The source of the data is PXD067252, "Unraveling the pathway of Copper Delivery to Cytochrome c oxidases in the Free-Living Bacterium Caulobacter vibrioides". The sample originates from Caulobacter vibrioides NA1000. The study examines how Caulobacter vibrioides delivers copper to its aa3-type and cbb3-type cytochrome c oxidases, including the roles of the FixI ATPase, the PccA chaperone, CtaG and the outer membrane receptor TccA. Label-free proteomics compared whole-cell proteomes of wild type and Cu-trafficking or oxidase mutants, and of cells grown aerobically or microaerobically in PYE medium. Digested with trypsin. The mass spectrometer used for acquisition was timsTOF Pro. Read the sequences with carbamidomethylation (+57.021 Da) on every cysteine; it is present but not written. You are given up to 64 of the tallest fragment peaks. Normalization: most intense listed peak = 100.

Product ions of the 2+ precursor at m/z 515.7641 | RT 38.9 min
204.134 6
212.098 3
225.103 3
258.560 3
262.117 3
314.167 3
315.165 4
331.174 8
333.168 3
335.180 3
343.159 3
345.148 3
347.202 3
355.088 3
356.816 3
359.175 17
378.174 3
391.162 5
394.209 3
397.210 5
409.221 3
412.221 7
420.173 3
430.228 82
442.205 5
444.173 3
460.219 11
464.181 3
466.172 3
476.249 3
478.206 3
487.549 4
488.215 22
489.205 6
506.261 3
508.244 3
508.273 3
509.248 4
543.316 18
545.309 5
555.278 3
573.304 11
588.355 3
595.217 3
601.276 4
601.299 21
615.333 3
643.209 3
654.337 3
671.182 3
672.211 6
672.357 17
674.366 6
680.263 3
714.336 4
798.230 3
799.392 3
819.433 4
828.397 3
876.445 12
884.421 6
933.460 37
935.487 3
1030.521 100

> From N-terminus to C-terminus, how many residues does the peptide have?
10 residues.

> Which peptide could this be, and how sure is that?
1. PGGFELPEGK	0.99

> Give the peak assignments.
1030.521 → prec
430.228 → y4
933.460 → y9
488.215 → b5
601.299 → b6
543.316 → y5
672.357 → y6
359.175 → b4
876.445 → y8
460.219 → a5
573.304 → a6
331.174 → a4
412.221 → y4-H2O
204.134 → y2
884.421 → b9
391.162 → int. GGFE
397.210 → int. LPEG
315.165 → y3-H2O
819.433 → y7
654.337 → y6-H2O
262.117 → int. GGF

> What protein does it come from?
Serine protease, peptidase family S9A (CCNA_03802, A0A0H3CD87), residues 196 to 205.

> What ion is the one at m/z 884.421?
The identity of the m/z 884.421 peak is b9: the first 9 residues (PGGFELPEG), charge 1+.

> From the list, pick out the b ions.
b4, b5, b6 and b9.